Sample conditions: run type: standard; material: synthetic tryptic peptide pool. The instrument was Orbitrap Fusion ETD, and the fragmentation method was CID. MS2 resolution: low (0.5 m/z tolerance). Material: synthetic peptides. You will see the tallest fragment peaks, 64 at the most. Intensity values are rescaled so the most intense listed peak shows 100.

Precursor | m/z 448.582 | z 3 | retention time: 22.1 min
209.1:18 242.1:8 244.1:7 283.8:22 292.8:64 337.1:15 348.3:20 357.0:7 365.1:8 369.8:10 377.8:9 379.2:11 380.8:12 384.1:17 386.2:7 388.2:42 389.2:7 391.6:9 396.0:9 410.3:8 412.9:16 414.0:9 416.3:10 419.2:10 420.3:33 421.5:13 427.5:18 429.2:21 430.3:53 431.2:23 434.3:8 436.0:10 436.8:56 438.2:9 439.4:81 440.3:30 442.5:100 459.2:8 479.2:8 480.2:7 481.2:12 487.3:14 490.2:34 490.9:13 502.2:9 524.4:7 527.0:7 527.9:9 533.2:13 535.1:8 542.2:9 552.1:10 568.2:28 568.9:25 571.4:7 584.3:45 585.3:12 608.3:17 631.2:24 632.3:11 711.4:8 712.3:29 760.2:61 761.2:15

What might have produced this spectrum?
[Gln->pyro-Glu]-QPGVHEEPVLKK - 0.99

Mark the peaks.
m/z 442.5: precursor-H2O+++
m/z 292.8: y(5)++
m/z 760.2: b(7)
m/z 584.3: y(5)
m/z 388.2: y(3)
m/z 490.2: y(8)++
m/z 420.3: b(8)-H2O++
m/z 568.2: y(10)++
m/z 631.2: b(6)
m/z 429.2: b(8)++
m/z 209.1: b(2)
m/z 761.2: b(7) 13C
m/z 487.3: y(4)
m/z 585.3: y(5) 13C
m/z 380.8: b(7)++
m/z 632.3: b(6) 13C
m/z 502.2: b(5)
m/z 535.1: b(10)++
m/z 479.2: b(9)++
m/z 365.1: b(4)
m/z 389.2: y(3) 13C
m/z 244.1: y(4)++